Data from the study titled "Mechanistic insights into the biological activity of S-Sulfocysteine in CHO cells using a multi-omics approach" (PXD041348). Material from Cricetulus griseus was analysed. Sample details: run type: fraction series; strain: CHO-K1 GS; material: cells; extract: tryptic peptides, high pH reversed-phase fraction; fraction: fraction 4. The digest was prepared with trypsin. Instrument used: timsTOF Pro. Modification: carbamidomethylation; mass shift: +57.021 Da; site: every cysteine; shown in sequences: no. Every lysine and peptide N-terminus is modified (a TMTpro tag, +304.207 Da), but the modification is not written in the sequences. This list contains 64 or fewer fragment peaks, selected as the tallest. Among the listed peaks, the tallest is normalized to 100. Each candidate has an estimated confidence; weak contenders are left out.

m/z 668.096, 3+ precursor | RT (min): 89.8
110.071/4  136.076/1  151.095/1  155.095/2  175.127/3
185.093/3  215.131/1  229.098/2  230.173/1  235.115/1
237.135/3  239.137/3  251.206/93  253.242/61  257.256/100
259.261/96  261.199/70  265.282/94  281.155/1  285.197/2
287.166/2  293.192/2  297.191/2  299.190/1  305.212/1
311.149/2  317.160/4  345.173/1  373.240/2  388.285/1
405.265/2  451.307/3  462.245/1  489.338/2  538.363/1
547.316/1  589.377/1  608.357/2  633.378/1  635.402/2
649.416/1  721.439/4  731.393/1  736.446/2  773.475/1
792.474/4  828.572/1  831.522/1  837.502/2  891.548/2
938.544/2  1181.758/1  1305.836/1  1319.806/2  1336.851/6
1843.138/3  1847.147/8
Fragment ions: 608.357 (b(3)), 721.439 (b(4)), 792.474 (b(5)), 891.548 (b(6)), 305.212 (tag ion)
Best match: TTTIAVEVKK
Confidence: 0.90
Elemental formula: C72[13C]21H163N15[15N]6O25 | Calculated mass: 2001.2656 Da | Bonds covered: 4 of 9 | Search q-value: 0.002 | Protein: Vigilin (Hdlbp, G3H4V0) | Measured neutral mass: 2001.266 Da | Order not fixed by the main ion series: T1-T3, E7-K10